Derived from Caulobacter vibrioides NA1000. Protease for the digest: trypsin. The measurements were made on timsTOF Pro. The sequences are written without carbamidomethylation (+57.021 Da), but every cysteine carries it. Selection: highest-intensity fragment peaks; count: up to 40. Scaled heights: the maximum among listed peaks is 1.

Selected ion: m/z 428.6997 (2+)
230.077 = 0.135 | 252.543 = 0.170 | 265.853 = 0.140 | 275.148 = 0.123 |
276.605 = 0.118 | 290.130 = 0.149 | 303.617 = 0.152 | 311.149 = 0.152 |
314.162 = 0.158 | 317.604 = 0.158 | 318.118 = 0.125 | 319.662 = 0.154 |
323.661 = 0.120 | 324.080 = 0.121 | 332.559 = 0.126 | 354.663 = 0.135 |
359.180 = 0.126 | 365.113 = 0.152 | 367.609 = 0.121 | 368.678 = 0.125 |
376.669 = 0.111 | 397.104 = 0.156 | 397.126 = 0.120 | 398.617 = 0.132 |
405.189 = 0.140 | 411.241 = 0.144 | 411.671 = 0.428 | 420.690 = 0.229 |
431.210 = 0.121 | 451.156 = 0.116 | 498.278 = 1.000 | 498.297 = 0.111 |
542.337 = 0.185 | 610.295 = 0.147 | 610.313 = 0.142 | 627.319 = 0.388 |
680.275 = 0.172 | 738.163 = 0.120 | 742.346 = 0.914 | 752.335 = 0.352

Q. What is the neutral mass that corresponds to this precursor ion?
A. First m/z − 1.00728, then × 2: 855.385 Da.

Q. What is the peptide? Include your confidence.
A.
1. NDESHVR (prob. 95%)

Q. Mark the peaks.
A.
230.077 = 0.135 b(2) | 252.543 = 0.170 unassigned | 265.853 = 0.140 unassigned | 275.148 = 0.123 unassigned |
276.605 = 0.118 unassigned | 290.130 = 0.149 unassigned | 303.617 = 0.152 unassigned | 311.149 = 0.152 unassigned |
314.162 = 0.158 y(5)++ | 317.604 = 0.158 unassigned | 318.118 = 0.125 unassigned | 319.662 = 0.154 unassigned |
323.661 = 0.120 unassigned | 324.080 = 0.121 unassigned | 332.559 = 0.126 unassigned | 354.663 = 0.135 unassigned |
359.180 = 0.126 unassigned | 365.113 = 0.152 unassigned | 367.609 = 0.121 unassigned | 368.678 = 0.125 unassigned |
376.669 = 0.111 unassigned | 397.104 = 0.156 unassigned | 397.126 = 0.120 unassigned | 398.617 = 0.132 unassigned |
405.189 = 0.140 unassigned | 411.241 = 0.144 y(3) | 411.671 = 0.428 unassigned | 420.690 = 0.229 unassigned |
431.210 = 0.121 unassigned | 451.156 = 0.116 unassigned | 498.278 = 1.000 y(4) | 498.297 = 0.111 unassigned |
542.337 = 0.185 unassigned | 610.295 = 0.147 y(5)-NH3 | 610.313 = 0.142 unassigned | 627.319 = 0.388 y(5) |
680.275 = 0.172 unassigned | 738.163 = 0.120 unassigned | 742.346 = 0.914 y(6) | 752.335 = 0.352 unassigned